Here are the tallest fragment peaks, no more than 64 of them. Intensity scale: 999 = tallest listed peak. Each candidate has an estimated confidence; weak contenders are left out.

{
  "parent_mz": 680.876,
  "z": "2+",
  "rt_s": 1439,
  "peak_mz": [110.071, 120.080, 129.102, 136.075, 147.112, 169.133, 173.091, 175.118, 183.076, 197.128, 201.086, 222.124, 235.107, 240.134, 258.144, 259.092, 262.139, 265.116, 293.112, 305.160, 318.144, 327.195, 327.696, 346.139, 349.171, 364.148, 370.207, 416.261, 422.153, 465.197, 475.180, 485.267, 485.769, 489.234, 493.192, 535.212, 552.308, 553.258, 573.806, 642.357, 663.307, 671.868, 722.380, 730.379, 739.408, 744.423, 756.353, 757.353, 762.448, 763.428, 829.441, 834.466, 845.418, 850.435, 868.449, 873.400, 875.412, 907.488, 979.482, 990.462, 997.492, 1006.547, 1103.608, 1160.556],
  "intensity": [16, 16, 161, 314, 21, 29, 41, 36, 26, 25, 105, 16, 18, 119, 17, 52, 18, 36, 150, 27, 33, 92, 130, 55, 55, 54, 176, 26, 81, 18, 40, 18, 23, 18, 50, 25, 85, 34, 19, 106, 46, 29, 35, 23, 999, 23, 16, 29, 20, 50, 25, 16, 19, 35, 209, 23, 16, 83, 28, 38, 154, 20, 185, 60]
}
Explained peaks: y1 +K (147.11) | y6 (744.42) | y7 +Y (907.49) | y8 +V (1006.55) | y9 +P (1103.61) | y9++ (552.31) | b2 +EK (258.14) | y1-H2O (129.10) | y4-NH3 (485.27) | b2-H2O (240.13) | prec-H2O++ (671.87) | int(PVYE) (489.23) | int(PVYELQ) (730.38) | imm(Y) (136.08)
Best match: EKPVYELQVQK (99%)
Matched intensity: 24%
Bonds covered: 5 of 10
Measured neutral mass: 1359.737 Da
Cleavage: one end was not made by the enzyme

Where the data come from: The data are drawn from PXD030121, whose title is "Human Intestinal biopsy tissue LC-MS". Sample species: Homo sapiens. Sample details: material: colon biopsy tissue; clinical group: severe ulcerative colitis; treatment: none (no infliximab history). Proteins were proteolysed with trypsin. Which instrument and fragmentation? Orbitrap Exploris 480 and HCD.